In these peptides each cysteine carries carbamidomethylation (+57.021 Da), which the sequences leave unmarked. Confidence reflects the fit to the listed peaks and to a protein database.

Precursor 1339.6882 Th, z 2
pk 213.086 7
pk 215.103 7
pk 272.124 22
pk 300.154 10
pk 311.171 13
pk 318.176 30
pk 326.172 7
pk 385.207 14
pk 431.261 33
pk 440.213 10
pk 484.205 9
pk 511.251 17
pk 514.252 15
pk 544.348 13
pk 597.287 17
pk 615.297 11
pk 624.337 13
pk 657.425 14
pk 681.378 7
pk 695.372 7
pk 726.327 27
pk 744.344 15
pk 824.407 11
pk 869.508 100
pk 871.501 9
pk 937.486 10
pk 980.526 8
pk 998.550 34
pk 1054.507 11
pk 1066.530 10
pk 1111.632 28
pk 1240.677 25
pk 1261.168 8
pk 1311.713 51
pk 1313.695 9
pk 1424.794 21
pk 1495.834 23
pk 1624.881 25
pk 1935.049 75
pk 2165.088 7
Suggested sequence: DVGLETEPNVEAIAELEPDLIIGNK, high
Modifications: none
Intensity explained: 89%
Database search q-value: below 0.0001
Protein match: Iron(III) dicitrate transporter binding lipoprotein (BATR1942_01785, A0ABN3Z772)
Protein's organism: Bacillus atrophaeus
Measured neutral mass: 2677.362 Da
Order not shown by the fragments: D1-V2, P8-V10, P18-D19, G23-K25
Peak annotations:
318.18	y(3) +GNK
431.26	y(4) +I
544.35	y(5) +I
657.43	y(6) +L
869.51	y(8) +PD
998.55	y(9) +E
1111.63	y(10) +L
1240.68	y(11) +E
1311.71	y(12) +A
1424.79	y(13) +I
1495.83	y(14) +A
1624.88	y(15) +E
1935.05	y(18) +PNV
215.10	b(2) +DV
272.12	b(3) +G
385.21	b(4) +L
514.25	b(5) +E
615.30	b(6) +T
744.34	b(7) +E
1054.51	b(10) +PNV
980.53	y(9)-H2O
597.29	b(6)-H2O
726.33	b(7)-H2O
213.09	internal PD
300.15	internal GLE
311.17	internal PNV
326.17	internal PDL
440.21	internal EPNV
511.25	internal PNVEA
624.34	internal PNVEAI

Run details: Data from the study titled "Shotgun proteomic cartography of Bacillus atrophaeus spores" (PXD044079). Organism: Bacillus atrophaeus ATCC 9372. Conditions of this sample: strain: ATCC 9372; material: spores; extract: SDS-PAGE single band, trypsin digest. Digestion enzyme: trypsin. Measured on Q Exactive HF.